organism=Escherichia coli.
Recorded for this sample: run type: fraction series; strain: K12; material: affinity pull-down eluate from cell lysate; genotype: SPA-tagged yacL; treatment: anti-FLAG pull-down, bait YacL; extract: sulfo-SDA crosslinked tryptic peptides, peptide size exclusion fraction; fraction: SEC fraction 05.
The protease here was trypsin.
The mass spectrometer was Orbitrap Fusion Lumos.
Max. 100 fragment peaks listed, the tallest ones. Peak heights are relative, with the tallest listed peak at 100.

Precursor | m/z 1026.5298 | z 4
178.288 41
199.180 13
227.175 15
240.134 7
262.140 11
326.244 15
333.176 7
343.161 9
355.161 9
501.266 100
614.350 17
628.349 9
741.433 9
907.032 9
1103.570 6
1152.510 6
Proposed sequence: LLVMGGGIIGLEMGTVYHALGSQIDVVEM[+15.9949]FDQVIPAADK (30%); alternatively LLVMGGGIIGLEM[+15.9949]GTVYHALGSQIDVVEMFDQVIPAADK (30%)
Explained peaks (first sequence): 199.180 -> a2; 227.175 -> b2; 240.134 -> int(PAA); 262.140 -> y2; 326.244 -> b3; 333.176 -> y3; 343.161 -> int(DQV); 355.161 -> int(PAAD); 501.266 -> y5; 614.350 -> y6; 628.349 -> b7; 741.433 -> b8; 1103.570 -> y10